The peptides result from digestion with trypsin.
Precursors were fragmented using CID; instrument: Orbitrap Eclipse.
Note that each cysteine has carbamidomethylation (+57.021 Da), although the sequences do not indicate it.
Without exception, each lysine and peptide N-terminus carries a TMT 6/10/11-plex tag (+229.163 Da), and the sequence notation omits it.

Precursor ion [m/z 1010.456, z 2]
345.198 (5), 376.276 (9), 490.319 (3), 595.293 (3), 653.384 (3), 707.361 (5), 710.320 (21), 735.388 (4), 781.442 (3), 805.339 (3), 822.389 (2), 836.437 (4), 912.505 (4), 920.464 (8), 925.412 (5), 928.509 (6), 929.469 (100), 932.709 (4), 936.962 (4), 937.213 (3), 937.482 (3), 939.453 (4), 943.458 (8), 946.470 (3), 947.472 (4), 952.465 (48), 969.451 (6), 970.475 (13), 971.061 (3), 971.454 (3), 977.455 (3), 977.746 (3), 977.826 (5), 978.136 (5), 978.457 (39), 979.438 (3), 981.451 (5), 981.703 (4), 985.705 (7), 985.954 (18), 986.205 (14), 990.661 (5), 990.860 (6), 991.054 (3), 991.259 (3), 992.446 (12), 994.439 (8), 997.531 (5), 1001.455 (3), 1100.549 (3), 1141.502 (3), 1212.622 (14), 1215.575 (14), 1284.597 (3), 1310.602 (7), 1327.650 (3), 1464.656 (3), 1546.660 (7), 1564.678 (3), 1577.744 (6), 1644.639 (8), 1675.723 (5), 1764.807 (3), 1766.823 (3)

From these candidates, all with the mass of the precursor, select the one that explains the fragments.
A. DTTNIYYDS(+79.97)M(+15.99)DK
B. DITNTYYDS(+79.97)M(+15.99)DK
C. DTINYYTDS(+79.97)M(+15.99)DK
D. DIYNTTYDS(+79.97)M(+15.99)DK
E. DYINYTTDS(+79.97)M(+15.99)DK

Option D, DIYNTTYDS(+79.97)M(+15.99)DK. In terms of matched b and y ions, the counts are 8 for A, 8 for B, 8 for C, 10 for D and 8 for E.

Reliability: confident
Explained peaks:
- 345.20: b1
- 376.28: y1
- 707.36: y4-H3PO4
- 735.39: b4
- 805.34: y4
- 822.39: y5-H3PO4
- 836.44: b5
- 920.46: b6-NH3
- 937.48: b6
- 978.46: precursor-CH4SO^2+
- 1001.46: precursor-H2O^2+
- 1100.55: b7
- 1215.58: b8
- 1284.60: b9-H3PO4
- 1464.66: y10-H3PO4
- 1546.66: b11-H3PO4
- 1577.74: y11-H3PO4
- 1644.64: b11
- 1675.72: y11